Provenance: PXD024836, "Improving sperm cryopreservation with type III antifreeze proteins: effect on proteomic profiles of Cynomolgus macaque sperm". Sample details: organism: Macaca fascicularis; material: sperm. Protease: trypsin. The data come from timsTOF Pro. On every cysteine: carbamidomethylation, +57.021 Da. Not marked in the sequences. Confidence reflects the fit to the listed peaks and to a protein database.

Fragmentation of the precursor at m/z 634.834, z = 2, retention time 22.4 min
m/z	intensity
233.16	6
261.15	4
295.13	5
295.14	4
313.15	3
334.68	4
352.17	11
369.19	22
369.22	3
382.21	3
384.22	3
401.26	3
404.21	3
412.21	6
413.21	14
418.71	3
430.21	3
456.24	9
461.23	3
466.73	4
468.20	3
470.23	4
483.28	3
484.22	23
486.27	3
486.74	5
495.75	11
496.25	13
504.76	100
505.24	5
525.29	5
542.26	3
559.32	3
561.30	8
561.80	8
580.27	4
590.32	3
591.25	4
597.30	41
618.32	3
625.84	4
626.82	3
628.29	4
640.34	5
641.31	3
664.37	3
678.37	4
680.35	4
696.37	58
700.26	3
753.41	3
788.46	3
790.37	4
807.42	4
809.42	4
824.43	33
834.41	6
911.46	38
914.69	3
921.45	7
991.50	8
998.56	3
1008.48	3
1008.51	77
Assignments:
369.19,y(3)
484.22,y(4)
597.30,y(5)
696.37,y(6)
824.43,y(7)
911.46,y(8)
456.24,y(8) 2+
1008.51,y(9)
504.76,y(9) 2+
561.30,y(10) 2+
261.15,b(2)
352.17,y(3)-NH3
580.27,y(5)-NH3
678.37,y(6)-H2O
991.50,y(9)-NH3
495.75,y(9)-H2O 2+
496.25,y(9)-NH3 2+
233.16,a(2)
313.15,int. PSQ
561.80,y(10) 2+ iso1
Sequence: FLPSQVIDHGR, 99%
Elemental formula: C57H89N17O16
Matched intensity: 74%
Bond coverage: 8 of 10
Measured neutral mass: 1267.653 Da
Specificity: one end was not made by the enzyme
Stretches of unproven order: H9-R11